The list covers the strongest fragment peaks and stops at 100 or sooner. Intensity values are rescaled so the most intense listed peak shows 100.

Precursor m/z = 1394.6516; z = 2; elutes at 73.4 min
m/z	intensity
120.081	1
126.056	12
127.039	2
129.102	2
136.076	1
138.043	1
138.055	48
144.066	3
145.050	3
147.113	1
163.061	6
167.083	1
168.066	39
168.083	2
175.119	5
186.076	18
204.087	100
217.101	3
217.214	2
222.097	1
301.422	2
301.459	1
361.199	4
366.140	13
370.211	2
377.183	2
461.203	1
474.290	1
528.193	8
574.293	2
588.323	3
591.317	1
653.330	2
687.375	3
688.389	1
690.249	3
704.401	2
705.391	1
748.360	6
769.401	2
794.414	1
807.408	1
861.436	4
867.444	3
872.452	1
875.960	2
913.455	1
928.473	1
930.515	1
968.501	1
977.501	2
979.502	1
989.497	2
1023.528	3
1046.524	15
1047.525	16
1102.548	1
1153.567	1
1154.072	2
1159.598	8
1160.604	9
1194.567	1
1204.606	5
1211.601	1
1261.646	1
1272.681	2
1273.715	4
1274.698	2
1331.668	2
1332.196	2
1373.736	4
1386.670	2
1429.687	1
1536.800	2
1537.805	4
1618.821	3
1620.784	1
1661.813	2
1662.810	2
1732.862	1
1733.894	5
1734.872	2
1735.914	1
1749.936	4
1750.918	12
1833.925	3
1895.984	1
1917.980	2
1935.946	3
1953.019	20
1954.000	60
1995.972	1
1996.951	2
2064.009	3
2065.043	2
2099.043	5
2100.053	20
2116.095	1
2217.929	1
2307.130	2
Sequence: VN[Glycan:HexNAc2Hex3Fuc1]YTLLGQIC[Carbamidomethyl]NLWR (prob. 0.90)
PTMs: an N-glycan of composition HexNAc2Hex3Fuc1 on N2 and carbamidomethylation on C10 | Formula: C119H190N24O50S | Monoisotopic mass: 2787.2783 Da | Precursor mass error: +3.7 ppm | Cleavages seen: 12 of 13 | Order not fixed by the main ion series: V1-N2
Peaks accounted for: [(136.076, "imm. Y"), (138.055, "oxonium HexNAc fragment"), (144.066, "oxonium HexNAc fragment"), (168.066, "oxonium HexNAc-2H2O"), (175.119, "y1"), (186.076, "oxonium HexNAc-H2O"), (204.087, "oxonium HexNAc"), (361.199, "y2"), (366.140, "oxonium HexHexNAc"), (377.183, "b3"), (461.203, "b4-17"), (474.290, "y3"), (528.193, "oxonium Hex2HexNAc"), (574.293, "b5-17"), (588.323, "y4"), (591.317, "b5"), (687.375, "y11^2"), (704.401, "b6"), (748.360, "y5"), (861.436, "y6"), (872.452, "b8-17"), (989.497, "y7"), (1046.524, "y8"), (1047.525, "y8 M+1"), (1159.598, "y9"), (1160.604, "y9 M+1"), (1272.681, "y10"), (1373.736, "y11"), (1536.800, "y12"), (1749.936, "Y0"), (1953.019, "Y1"), (2099.043, "Y1+Fuc")]

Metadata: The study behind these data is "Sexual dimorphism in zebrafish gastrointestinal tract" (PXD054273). The sample originates from Danio rerio. The protease here was trypsin. Instrument and fragmentation method: Q Exactive HF, HCD.